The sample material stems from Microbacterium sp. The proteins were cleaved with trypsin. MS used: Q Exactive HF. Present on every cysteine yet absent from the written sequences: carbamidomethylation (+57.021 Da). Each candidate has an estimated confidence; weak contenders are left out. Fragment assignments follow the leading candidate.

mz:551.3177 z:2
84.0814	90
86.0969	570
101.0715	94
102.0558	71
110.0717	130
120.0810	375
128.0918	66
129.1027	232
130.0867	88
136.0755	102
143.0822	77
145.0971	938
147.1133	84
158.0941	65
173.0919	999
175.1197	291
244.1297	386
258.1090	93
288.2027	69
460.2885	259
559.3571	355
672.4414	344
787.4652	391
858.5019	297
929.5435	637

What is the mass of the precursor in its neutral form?
1100.621 Da; that is (m/z − 1.00728) times 2.

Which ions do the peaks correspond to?
175.1197 [y1 +R], 288.2027 [y2 +L], 460.2885 [y4 +AT], 559.3571 [y5 +V], 672.4414 [y6 +L], 787.4652 [y7 +D], 858.5019 [y8 +A], 929.5435 [y9 +A], 173.0919 [b2 +TA], 244.1297 [b3 +A], 158.0941 [y1-NH3], 145.0971 [a2], 143.0822 [int. AA], 258.1090 [int. AAD], 86.0969 [Imm-L/I]

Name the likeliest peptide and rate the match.
TAAADLVATLR, 99%